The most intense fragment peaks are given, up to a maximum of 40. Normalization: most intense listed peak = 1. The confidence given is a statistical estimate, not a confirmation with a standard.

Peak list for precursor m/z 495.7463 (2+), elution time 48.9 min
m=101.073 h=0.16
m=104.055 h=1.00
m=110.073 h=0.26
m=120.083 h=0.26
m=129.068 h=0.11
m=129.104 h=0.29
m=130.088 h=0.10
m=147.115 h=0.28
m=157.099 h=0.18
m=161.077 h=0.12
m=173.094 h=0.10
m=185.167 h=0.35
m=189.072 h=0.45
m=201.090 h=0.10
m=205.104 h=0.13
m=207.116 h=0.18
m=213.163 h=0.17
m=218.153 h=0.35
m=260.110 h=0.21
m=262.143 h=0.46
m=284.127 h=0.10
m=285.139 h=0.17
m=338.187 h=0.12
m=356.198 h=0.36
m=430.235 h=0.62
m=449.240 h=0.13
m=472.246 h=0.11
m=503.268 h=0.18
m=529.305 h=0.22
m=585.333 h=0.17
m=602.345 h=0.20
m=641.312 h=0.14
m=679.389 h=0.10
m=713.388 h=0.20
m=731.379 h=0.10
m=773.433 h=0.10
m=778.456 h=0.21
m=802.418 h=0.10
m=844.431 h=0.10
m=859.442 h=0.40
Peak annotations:
m/z 104.06: imm(M)
m/z 110.07: imm(H)
m/z 120.08: imm(F)
m/z 161.08: a2
m/z 189.07: b2
m/z 260.11: b3
m/z 338.19: y3-H2O
m/z 356.20: y3
m/z 503.27: y4
m/z 731.38: y6
m/z 802.42: y7
m/z 859.44: y8
Best hit: MGAEVFHSL, probability 0.99
Modified residues: none
Calculated monoisotopic mass: 989.4641 Da
Bond coverage: 5 of 8
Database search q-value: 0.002

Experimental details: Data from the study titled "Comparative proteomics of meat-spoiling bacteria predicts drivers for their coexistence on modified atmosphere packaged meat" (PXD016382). Sample conditions: material: bacterial cells; medium: meat simulation medium; time: exponential growth phase. Digestion protease: trypsin. The instrument in this experiment was Q Exactive HF-X; ions were fragmented by HCD.